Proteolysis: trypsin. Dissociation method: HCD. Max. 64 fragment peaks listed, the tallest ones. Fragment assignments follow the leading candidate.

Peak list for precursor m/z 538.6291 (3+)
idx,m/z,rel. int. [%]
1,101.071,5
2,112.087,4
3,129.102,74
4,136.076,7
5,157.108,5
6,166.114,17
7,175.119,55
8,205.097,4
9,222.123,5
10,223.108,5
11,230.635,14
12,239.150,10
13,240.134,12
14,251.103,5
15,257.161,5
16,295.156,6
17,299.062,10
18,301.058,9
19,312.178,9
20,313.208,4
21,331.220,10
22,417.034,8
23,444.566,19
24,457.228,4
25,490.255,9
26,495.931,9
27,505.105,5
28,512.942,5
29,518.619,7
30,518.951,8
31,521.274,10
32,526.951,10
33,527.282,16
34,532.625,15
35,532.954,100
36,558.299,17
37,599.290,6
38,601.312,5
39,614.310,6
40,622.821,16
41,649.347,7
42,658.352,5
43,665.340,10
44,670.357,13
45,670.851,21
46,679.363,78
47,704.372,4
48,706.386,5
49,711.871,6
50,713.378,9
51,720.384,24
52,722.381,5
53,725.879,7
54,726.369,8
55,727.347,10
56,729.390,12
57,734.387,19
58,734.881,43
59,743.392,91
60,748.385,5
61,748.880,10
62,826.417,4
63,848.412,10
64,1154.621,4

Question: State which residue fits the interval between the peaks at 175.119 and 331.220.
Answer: The observed gap, 156.101, agrees with the residue mass of arginine (R), 156.101.

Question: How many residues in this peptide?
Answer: The peptide has 12 residues.

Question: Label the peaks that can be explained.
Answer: 175.119 (y1), 331.220 (y2), 166.114 (y2^2+), 230.635 (y3^2+), 295.156 (y4^2+), 558.299 (y8^2+), 622.821 (y9^2+), 679.363 (y10^2+), 743.392 (y11^2+), 495.931 (y11^3+), 257.161 (b2), 1154.621 (b9), 720.384 (b11^2+), 157.108 (y1-18), 313.208 (y2-18), 222.123 (y3-17^2+), 614.310 (y9-17^2+), 670.357 (y10-18^2+), 670.851 (y10-17^2+), 734.387 (y11-18^2+), 734.881 (y11-17^2+), 239.150 (b2-18), 240.134 (b2-17), 711.871 (b11-17^2+), 532.625 (precursor-18^3+), 532.954 (precursor-17^3+), 101.071 (imm. Q), 112.087 (imm. R-17)

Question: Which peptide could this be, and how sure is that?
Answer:
- KQLELRQEEERR (99%)